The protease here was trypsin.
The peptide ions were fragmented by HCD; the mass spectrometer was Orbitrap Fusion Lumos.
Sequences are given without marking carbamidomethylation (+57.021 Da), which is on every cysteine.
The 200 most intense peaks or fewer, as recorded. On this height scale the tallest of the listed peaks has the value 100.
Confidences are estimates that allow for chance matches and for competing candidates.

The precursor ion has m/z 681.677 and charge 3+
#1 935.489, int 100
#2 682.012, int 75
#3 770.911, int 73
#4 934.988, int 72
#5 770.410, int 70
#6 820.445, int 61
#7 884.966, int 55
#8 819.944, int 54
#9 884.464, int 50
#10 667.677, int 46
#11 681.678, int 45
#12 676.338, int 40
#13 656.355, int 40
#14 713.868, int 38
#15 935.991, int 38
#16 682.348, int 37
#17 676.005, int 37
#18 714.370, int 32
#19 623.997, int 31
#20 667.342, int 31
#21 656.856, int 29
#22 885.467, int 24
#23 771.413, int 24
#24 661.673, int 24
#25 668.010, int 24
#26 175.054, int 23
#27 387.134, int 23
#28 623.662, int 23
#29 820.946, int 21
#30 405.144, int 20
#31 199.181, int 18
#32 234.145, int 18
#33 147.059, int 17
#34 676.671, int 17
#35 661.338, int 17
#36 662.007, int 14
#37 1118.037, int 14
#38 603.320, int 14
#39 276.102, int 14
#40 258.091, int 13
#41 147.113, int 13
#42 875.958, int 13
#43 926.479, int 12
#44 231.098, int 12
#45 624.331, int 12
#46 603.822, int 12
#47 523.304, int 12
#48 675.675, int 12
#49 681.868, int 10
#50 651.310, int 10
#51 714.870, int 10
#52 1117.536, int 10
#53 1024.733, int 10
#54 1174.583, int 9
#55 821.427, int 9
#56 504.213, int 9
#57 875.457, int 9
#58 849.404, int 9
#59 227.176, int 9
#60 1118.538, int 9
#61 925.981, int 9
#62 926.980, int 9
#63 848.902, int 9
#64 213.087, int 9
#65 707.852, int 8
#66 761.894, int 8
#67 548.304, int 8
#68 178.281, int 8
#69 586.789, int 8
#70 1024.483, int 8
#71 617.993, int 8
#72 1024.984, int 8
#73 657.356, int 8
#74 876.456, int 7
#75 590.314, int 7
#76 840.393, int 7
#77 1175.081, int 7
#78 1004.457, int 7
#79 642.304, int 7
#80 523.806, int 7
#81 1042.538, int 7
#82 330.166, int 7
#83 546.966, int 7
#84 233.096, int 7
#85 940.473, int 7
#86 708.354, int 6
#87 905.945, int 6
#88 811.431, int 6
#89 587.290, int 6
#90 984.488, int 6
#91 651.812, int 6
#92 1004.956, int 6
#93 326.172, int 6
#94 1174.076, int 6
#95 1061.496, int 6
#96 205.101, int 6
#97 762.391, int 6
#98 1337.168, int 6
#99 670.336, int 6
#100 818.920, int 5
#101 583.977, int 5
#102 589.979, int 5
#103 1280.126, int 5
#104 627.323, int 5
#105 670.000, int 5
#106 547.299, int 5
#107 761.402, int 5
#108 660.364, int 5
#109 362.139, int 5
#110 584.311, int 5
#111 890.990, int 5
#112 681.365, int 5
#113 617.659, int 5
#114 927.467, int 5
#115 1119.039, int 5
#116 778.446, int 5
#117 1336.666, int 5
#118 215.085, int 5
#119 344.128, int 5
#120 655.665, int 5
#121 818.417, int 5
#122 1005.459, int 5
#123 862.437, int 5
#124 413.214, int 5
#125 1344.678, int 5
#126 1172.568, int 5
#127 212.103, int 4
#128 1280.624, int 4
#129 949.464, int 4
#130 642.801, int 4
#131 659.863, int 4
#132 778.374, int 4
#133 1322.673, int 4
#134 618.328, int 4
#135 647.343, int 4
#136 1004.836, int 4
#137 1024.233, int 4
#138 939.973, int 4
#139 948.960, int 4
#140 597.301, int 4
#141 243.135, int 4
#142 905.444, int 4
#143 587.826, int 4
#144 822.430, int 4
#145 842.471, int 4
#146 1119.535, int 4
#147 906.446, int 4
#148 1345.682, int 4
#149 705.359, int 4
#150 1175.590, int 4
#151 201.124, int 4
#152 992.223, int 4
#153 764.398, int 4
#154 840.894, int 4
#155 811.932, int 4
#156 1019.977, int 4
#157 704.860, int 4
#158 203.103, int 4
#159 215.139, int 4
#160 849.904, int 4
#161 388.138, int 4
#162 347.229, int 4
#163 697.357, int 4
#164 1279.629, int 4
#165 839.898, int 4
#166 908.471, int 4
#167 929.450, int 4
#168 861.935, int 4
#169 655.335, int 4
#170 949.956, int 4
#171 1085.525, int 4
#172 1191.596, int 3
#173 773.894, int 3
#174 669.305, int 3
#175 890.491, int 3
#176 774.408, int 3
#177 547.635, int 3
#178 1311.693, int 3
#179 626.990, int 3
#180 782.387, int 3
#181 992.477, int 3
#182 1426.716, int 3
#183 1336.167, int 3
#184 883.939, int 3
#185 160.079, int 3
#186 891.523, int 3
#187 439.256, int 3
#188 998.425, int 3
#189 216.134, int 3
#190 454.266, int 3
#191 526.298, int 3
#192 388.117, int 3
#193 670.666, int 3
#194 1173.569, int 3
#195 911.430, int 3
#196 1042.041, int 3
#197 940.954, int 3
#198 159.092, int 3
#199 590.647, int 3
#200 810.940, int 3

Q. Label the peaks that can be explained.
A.
a1 147.059
y1 147.113
b1 175.054
internal-IS 201.124
internal-TE-28 203.103
internal-TE-18 213.087
y2-18 216.134
internal-TE 231.098
y2 234.145
b2-18 258.091
b2 276.102
internal-TEV 330.166
y3 347.229
b3-18 387.134
b3-18 isotope 388.138
b3 405.144
b4 504.213
y9^2 523.304
y9^2 isotope 523.806
y14^3 546.966
y14^3 isotope 547.299
y14^3 2nd isotope 547.635
y5 548.304
y10^2 587.826
y15^3 589.979
y15^3 isotope 590.314
y15^3 2nd isotope 590.647
y16^3 623.662
y16^3 isotope 623.997
y16^3 2nd isotope 624.331
y11^2 656.355
y11^2 isotope 656.856
y11^2 2nd isotope 657.356
precursor-18^3 675.675
precursor-17^3 676.005
precursor-17^3 isotope 676.338
precursor-17^3 2nd isotope 676.671
precursor^3 681.678
precursor^3 isotope 682.012
precursor^3 2nd isotope 682.348
y12-18^2 704.860
y12-17^2 705.359
y12^2 713.868
y12^2 isotope 714.370
y12^2 2nd isotope 714.870
y13-18^2 761.402
y13-17^2 761.894
y13-17^2 isotope 762.391
y13^2 770.410
y13^2 isotope 770.911
y13^2 2nd isotope 771.413
y14-18^2 810.940
y14-17^2 811.431
y14-17^2 isotope 811.932
y14^2 819.944
y14^2 isotope 820.445
y14^2 2nd isotope 820.946
b14-18^2 839.898
b14-17^2 840.393
b14-17^2 isotope 840.894
b14^2 848.902
b14^2 isotope 849.404
b14^2 2nd isotope 849.904
y15-18^2 875.457
y15-17^2 875.958
y15-17^2 isotope 876.456
y15^2 884.464
y15^2 isotope 884.966
y15^2 2nd isotope 885.467
b15^2 905.444
b15^2 isotope 905.945
b15^2 2nd isotope 906.446
y16-18^2 925.981
y16-17^2 926.479
y16-17^2 isotope 926.980
y16^2 934.988
y16^2 isotope 935.489
y16^2 2nd isotope 935.991
b16^2 948.960
b16^2 isotope 949.464
b8 998.425
y11 1311.693

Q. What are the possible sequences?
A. [Carbamyl]-MTEVLDHEERVISNLSK
Assignment confidence: 85%
Runners-up: none in contention